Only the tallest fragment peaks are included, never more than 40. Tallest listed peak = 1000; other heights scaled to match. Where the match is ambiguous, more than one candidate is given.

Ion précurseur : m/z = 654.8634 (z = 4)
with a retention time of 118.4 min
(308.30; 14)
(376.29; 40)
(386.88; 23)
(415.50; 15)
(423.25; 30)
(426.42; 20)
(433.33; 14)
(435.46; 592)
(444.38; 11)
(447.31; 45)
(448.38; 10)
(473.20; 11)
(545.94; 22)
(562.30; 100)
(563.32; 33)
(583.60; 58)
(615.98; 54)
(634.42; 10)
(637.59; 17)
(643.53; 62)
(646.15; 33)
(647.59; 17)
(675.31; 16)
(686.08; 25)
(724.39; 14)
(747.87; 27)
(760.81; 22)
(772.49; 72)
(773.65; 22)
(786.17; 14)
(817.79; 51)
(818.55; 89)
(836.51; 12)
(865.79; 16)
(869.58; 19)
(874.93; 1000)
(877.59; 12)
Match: [TMT6plex]-DITPEELAAHEAQLPPIDAK[TMT6plex] [0.90]
Mods: a TMT 6/10/11-plex tag on the N-terminus and a TMT 6/10/11-plex tag on K20; Formula: C111[13C]8H192N26[15N]2O37; Calculated monoisotopic mass: 2615.4212 Da; Mass error: +1.2 ppm; Share of listed intensity explained: 73%; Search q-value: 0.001; Protein match: Galactokinase (PAPYR_6471, A0ABQ8UHN6); Organism: Paratrimastix pyriformis; Observed mass: 2615.424 Da
Peak annotations:
376.29	y1
447.31	y2
562.30	y3
772.49	y5
386.88	y5(2+)
435.46	y6(2+)
874.93	b14(2+)
448.38	y2 13C
563.32	y3 13C
773.65	y5 13C

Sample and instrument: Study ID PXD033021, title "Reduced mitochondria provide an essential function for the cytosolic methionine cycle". The biological source of the sample is Paratrimastix pyriformis. The sample: material: cells; tmt channels: differential centrifugation subcellular fractions (LOPIT). Digested with trypsin. The mass spectrometer used was Orbitrap Fusion, with CID as the fragmentation method. Fragment m/z values are accurate only to about 0.5.